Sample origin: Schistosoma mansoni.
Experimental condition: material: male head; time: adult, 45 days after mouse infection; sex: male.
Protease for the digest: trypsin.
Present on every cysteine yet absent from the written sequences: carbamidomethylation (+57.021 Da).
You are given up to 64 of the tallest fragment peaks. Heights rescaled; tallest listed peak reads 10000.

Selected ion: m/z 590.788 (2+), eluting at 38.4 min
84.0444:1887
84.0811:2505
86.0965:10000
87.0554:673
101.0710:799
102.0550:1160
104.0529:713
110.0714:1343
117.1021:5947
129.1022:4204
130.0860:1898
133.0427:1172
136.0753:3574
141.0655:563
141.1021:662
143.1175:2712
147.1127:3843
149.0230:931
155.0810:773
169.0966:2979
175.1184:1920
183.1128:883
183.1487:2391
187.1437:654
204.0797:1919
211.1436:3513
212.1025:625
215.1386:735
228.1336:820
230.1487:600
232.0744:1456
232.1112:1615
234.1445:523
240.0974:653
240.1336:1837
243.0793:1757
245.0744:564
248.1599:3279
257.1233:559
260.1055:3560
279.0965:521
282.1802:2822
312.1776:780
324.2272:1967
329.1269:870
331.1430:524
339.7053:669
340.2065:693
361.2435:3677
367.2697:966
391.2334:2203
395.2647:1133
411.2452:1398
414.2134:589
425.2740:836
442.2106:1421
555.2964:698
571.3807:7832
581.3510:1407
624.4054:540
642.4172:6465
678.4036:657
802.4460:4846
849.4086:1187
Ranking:
* INENATM(ox)PFK - fairly high, 90%
Molecular formula: C51H81N13O17S; Matched intensity: 24%; Backbone bonds with an ion: 3 of 9; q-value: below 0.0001; Neutral mass: 1179.561 Da; Residues whose order the peaks leave open: I1-N2, E3-M7, P8-F9
Fragment annotation: 147.11 [y(1)+], 391.23 [y(3)+], 228.13 [b(2)+], 129.10 [y(1)-H2O+], 130.09 [y(1)-NH3+], 84.04 [imm(E-H2O)], 84.08 [imm(K-NH3)], 86.10 [imm(L/I)], 87.06 [imm(N)], 102.06 [imm(E)], 104.05 [imm(M)]